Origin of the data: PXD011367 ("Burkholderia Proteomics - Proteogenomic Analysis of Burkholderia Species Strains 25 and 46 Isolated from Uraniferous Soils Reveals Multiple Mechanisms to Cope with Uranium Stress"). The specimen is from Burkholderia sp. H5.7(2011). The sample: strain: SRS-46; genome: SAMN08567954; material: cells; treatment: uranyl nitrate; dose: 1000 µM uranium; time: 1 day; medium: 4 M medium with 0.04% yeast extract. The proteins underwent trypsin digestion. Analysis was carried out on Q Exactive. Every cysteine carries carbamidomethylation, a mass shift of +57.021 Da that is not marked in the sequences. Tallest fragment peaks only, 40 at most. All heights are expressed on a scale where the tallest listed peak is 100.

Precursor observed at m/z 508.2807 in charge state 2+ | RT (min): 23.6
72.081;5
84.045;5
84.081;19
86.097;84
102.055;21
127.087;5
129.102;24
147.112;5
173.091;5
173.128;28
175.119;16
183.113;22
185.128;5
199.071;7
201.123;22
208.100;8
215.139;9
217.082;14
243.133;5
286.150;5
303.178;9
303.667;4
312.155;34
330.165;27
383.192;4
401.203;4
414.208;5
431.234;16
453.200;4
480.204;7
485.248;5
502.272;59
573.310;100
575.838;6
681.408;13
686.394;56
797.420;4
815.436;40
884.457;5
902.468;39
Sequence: LSELAAQQR
Match confidence: 99%
Mass error: +1.0 ppm | Explained intensity: 86% | Backbone bonds with an ion: 8 of 8
Marked peaks:
72.081;5 "none"
84.045;5 "imm. E-H2O"
84.081;19 "none"
86.097;84 "imm. L/I"
102.055;21 "imm. E"
127.087;5 "none"
129.102;24 "none"
147.112;5 "none"
173.091;5 "none"
173.128;28 "a2"
175.119;16 "y1"
183.113;22 "b2-H2O"
185.128;5 "int(LA)"
199.071;7 "int(SE-H2O)"
201.123;22 "b2"
208.100;8 "none"
215.139;9 "int(EL-CO)"
217.082;14 "int(SE)"
243.133;5 "int(EL)"
286.150;5 "y2-NH3"
303.178;9 "y2"
303.667;4 "none"
312.155;34 "b3-H2O"
330.165;27 "b3"
383.192;4 "none"
401.203;4 "int(SELA)"
414.208;5 "y3-NH3"
431.234;16 "y3"
453.200;4 "none"
480.204;7 "none"
485.248;5 "y4-NH3"
502.272;59 "y4"
573.310;100 "y5"
575.838;6 "none"
681.408;13 "none"
686.394;56 "y6"
797.420;4 "y7-H2O"
815.436;40 "y7"
884.457;5 "y8-H2O"
902.468;39 "y8"